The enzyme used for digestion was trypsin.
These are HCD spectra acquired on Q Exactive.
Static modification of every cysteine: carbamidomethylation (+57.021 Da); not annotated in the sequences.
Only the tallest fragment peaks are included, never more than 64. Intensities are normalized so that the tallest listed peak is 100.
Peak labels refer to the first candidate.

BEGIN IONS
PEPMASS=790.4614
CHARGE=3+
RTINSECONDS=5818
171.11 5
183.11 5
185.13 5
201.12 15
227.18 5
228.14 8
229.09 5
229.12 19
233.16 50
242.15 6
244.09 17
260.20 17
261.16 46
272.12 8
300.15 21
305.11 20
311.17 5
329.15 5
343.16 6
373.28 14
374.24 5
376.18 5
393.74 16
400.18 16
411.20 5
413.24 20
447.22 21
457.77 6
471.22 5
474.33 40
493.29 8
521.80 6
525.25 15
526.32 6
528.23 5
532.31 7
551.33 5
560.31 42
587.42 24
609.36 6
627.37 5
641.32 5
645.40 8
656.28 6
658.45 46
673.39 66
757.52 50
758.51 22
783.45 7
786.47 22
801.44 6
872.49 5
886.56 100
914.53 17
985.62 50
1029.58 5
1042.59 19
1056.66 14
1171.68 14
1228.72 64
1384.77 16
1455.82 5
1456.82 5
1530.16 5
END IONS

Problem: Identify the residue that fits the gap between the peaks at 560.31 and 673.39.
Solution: Delta = 113.08; match: leucine or isoleucine (L/I) (residue mass 113.08).

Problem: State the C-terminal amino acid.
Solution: K = lysine.

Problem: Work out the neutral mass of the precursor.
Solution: 2368.362 Da. Working: subtract the proton mass 1.00728 from the m/z, then multiply by 3.

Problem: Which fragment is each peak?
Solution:
y8 886.56
b6 673.39
y12 1228.72
y7 757.52
y9 985.62
a2 233.16
y6 658.45
b2 261.16
b5 560.31
y4 474.33
y5 587.42
b7 786.47
int LDA 300.15
int FLDA 447.22
int LDAL 413.24
b10 1042.59
int LD 229.12
y2 260.20
int GDA 244.09
b8 914.53
b14 1384.77
int LD-28 201.12
y10 1056.66
y11 1171.68
y3 373.28
a6 645.40
int AGV 228.14
int VGD 272.12
a5 532.31
y16-18(2+) 783.45
int LQ 242.15
int VGDA 343.16
y15+i 1456.82
int GVGD 329.15
int AL 185.13
int FLD 376.18
int AV 171.11
y15 1455.82
int LL 227.18
b3 374.24

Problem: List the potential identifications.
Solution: IFLDALLQAGVGDAVEVAITLLK (almost certain, 99%)

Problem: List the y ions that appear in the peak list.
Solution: y2, y3, y4, y5, y6, y7, y8, y9, y10, y11, y12 and y15.

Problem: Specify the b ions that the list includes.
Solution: b2, b3, b5, b6, b7, b8, b10 and b14.

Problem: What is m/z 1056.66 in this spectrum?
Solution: Identity of m/z 1056.66: y10 - the last 10 residues (AVEVAITLLK), charge 1+.